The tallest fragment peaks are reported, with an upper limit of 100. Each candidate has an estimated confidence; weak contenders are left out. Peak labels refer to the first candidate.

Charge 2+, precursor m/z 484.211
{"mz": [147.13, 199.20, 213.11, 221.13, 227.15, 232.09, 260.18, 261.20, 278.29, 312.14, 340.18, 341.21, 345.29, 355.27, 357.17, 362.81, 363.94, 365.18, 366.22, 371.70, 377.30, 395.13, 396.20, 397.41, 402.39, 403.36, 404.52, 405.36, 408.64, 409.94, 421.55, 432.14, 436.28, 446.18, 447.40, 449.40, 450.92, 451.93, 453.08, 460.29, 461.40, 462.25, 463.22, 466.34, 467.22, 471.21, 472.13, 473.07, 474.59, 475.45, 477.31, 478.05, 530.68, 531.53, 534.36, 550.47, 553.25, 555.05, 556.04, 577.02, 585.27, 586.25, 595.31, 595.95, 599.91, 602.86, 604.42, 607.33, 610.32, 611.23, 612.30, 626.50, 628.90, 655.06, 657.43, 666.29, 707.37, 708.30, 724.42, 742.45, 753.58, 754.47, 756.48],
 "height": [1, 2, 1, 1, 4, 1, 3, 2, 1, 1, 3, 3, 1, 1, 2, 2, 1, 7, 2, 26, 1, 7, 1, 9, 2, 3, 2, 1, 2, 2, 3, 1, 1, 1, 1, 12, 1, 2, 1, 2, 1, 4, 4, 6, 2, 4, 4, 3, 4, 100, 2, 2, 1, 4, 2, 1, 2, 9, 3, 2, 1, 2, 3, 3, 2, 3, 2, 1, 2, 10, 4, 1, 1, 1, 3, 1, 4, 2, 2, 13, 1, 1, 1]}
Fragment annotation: y3 (365.18), y5 (611.23), y6 (724.42), y2-H2O (260.18), y4-H2O (462.25), y4-NH3 (463.22), y6-NH3 (707.37), b2-NH3 (227.15), b3-NH3 (340.18), b4-NH3 (471.21), b5-NH3 (586.25), parent-H2O(2+) (475.45), y3 13C (366.22), y5 13C (612.30), y6-NH3 13C (708.30)
First choice: QDLMDSMK
Probability: 95%
Mods: none
Molecular formula: C38H66N10O15S2
Monoisotopic mass: 966.4151 Da
Share of listed intensity explained: 45%
Bond coverage: 3 of 7
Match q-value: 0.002
Source protein: amidophosphoribosyltransferase (CHLRE_05g234638v5, A0A2K3DSL4)
Location: 138-145
Protein's organism: Chlamydomonas reinhardtii

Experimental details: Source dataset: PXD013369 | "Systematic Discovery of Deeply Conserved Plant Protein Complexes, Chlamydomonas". Species: Chlamydomonas reinhardtii. Sample details: run type: fraction series; strain: UTEX 2337 (cell wall-less); material: whole cells; extract: nuclear extract (CelLytic PN kit); method: size exclusion fractionation (BioSep-SEC-s4000), Orbitrap Fusion; fraction: 34. The peptides come from proteins digested with trypsin. Fragments were measured at unit resolution, so match them within 0.5 m/z.